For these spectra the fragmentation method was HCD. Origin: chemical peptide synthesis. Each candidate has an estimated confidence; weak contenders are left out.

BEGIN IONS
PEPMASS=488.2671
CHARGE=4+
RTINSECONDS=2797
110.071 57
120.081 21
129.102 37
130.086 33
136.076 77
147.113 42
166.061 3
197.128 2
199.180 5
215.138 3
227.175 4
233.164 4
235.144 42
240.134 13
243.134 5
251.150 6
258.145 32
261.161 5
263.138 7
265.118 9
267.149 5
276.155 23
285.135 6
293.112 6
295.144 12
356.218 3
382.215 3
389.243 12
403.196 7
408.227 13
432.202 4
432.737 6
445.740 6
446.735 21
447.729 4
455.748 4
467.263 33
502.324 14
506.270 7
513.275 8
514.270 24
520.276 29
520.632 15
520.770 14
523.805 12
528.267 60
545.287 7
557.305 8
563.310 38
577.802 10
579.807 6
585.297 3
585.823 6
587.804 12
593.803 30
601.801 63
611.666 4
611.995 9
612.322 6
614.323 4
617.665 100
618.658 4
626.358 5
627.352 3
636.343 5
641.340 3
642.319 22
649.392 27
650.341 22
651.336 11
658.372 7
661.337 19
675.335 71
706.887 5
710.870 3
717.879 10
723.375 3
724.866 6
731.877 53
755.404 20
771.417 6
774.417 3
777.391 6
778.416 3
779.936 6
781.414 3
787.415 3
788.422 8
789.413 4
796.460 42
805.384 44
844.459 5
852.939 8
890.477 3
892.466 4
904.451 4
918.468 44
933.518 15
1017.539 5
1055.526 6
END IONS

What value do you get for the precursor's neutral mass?
1949.039 Da [(m/z − 1.00728) × 4].

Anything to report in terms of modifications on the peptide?
No, none to report.

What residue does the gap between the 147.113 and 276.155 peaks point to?
Gap 129.042: glutamate (E), residue mass 129.043.

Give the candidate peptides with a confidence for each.
VYELRNEIHFFLIEK
Assignment confidence: 99%
Also possible: none close

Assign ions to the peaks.
- y_1+, 147.113
- y_2+, 276.155
- y_3+, 389.243
- y_4+, 502.324
- y_5+, 649.392
- y_6+, 796.460
- y_7+, 933.518
- y_7++, 467.263
- y_8++, 523.805
- y_12++, 779.936
- y_13++, 844.459
- y_13+++, 563.310
- y_14+++, 617.665
- b_2+, 263.138
- b_7+, 904.451
- b_8+, 1017.539
- b_9++, 577.802
- b_10++, 651.336
- b_11++, 724.866
- b_12++, 781.414
- y_1-H2O+, 129.102
- y_1-NH3+, 130.086
- y_2-H2O+, 258.145
- y_10-H2O++, 636.343
- a_2+, 235.144
- internal-LI-CO, 199.180
- internal-EL-CO, 215.138
- internal-LI, 227.175
- internal-FL-CO, 233.164
- internal-EL, 243.134
- internal-IH, 251.150
- internal-FL, 261.161
- internal-YE-CO, 265.118
- internal-FF-CO, 267.149
- internal-HF, 285.135
- internal-YE, 293.112
- internal-FF, 295.144
- internal-LIE, 356.218
- internal-FFL, 408.227
- internal-HFF, 432.202
- internal-ELRN, 513.275
- internal-IHFF, 545.287
- H immonium, 110.071
- F immonium, 120.081
- Y immonium, 136.076

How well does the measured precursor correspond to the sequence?
Since the calculated m/z is 488.2675, the error works out to -0.9 ppm.

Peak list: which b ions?
b2, b7, b8, b9, b10, b11 and b12.